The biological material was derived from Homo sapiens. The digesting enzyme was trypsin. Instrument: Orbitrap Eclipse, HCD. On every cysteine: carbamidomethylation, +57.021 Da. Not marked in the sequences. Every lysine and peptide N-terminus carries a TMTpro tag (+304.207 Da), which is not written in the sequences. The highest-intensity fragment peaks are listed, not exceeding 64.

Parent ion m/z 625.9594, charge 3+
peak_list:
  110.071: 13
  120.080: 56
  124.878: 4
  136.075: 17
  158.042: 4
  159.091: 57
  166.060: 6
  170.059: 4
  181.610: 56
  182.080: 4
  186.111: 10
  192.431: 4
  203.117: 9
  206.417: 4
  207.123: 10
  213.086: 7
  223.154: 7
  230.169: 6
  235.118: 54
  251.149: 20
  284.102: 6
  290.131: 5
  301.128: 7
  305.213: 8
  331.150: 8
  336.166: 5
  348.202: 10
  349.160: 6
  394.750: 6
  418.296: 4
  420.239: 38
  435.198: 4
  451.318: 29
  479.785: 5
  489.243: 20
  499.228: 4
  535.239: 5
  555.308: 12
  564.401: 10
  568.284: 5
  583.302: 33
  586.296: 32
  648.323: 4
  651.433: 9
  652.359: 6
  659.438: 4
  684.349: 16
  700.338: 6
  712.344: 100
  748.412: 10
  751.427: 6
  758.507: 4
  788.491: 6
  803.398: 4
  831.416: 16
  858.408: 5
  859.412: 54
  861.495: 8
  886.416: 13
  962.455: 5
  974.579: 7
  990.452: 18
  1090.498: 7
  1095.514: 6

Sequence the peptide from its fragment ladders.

At charge 3+, a precursor m/z of 625.9594 gives a neutral mass of 1874.856 Da.

y series (read from the C-terminus; start 19.018, water plus a proton):
y1 182.080: +163.062 = Y
y ion 489.243: +307.163 = an open gap
y ion 586.296: +97.053 = P
y ion 700.338: +114.042 = N
y ion 886.416: +186.078 = W
From the end of the y ladder to the whole peptide (MH+): 989.45 = an open gap

From the N-terminus, the b series, with one proton (1.007) as its origin:
b1 420.239: +419.232 = D with the terminal +304.21
b2 583.302: +163.063 = Y
b3 712.344: +129.042 = E
b4 859.412: +147.068 = F
b5 990.452: +131.040 = M

So far the sequence reads DYEFMWNP{307.163}Y, with masses in place of the unread parts.

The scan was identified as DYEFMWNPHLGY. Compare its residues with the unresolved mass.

The gap of 307.163 is HLG, calculated 307.164.
Whole peptide: calculated 1874.862 Da, measured 1874.856.

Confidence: 99%
Interpreted peaks:
* 712.344 = b3
* 159.091 = Imm-W
* 120.080 = Imm-F
* 859.412 = b4
* 235.118 = internal PH
* 420.239 = b1
* 583.302 = b2
* 586.296 = y5
* 251.149 = internal HL
* 489.243 = y4
* 990.452 = b5
* 136.075 = Imm-Y
* 831.416 = a4
* 684.349 = a3
* 110.071 = Imm-H
* 886.416 = y7
* 555.308 = a2
* 207.123 = internal PH-CO
* 348.202 = internal PHL
* 305.213 = whole tag
* 301.128 = internal WN
* 223.154 = internal HL-CO
* 349.160 = internal NPH
* 700.338 = y6
* 962.455 = a5
* 535.239 = internal WNPH
* 182.080 = y1
* 435.198 = y7-NH3++